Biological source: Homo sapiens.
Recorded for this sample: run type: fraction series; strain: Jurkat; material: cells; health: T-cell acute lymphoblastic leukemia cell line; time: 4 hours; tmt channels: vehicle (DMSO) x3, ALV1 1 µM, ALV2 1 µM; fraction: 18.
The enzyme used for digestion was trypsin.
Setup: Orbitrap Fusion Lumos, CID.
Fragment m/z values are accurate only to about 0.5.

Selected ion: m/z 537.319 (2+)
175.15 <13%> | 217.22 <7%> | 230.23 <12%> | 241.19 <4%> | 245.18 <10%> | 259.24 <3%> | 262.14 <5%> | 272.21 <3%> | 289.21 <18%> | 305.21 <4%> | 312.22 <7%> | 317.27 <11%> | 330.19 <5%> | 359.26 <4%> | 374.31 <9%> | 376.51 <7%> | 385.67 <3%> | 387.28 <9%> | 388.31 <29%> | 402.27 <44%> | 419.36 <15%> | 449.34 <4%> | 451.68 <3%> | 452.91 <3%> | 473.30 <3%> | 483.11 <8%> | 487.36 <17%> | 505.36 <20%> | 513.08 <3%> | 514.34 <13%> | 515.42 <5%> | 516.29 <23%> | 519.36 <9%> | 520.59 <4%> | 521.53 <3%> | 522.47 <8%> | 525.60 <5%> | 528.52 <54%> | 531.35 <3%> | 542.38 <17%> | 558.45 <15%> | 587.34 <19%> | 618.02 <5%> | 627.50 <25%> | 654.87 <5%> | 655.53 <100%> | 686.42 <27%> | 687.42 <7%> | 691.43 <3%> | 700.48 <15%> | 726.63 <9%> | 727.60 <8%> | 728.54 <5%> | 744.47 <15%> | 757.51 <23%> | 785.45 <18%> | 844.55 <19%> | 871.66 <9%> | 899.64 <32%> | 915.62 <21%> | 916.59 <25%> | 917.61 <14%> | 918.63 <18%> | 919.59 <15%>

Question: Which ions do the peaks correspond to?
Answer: 175.15 -> y1, 289.21 -> a1, 305.21 -> y2-NH3, 317.27 -> b1, 374.31 -> b2, 402.27 -> y3-NH3, 419.36 -> y3, 528.52 -> precursor-H2O++, 542.38 -> b4, 627.50 -> a5, 655.53 -> b5, 700.48 -> y6, 757.51 -> y7, 871.66 -> a7, 899.64 -> b7

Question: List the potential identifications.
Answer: (+229.16)-SGPALPFR (95%)

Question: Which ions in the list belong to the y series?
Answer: y1, y3, y6 and y7.

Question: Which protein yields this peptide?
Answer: Nuclear factor related to kappa-B-binding protein (NFRKB, Q6P4R8), residues 164 to 171.